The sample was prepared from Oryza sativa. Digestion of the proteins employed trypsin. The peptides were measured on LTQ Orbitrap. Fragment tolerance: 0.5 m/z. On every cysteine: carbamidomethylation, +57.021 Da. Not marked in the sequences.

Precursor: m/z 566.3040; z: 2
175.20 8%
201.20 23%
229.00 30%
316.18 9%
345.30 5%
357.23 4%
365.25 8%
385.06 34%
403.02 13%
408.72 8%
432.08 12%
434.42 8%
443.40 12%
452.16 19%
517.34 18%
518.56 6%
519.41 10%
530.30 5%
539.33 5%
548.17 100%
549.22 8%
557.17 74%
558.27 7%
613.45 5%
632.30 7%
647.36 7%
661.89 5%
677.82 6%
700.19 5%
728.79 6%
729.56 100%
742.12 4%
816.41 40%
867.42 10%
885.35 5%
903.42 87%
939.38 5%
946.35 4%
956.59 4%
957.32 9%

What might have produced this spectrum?
DLSSPISSAVR (prob. 0.99)

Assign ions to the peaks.
  175.20 y1+
  345.30 y3+
  432.08 y4+
  519.41 y5+
  632.30 y6+
  729.56 y7+
  365.25 y7++
  816.41 y8+
  408.72 y8++
  903.42 y9+
  452.16 y9++
  229.00 b2+
  316.18 b3+
  403.02 b4+
  613.45 b6+
  700.19 b7+
  957.32 b10+
  885.35 y9-H2O+
  443.40 y9-H2O++
  385.06 b4-H2O+
  939.38 b10-H2O+
  201.20 a2+
  557.17 precursor-H2O++

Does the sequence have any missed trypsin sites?
None.

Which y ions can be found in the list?
y1, y3, y4, y5, y6, y7, y8 and y9.

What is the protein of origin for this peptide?
Nuclear pore complex protein NUP35 (Os01g0200500, B9ETY0), residues 18 to 28.

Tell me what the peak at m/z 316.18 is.
Assignment for m/z 316.18: b3+, i.e. the first 3 residues (DLS), charge 1+.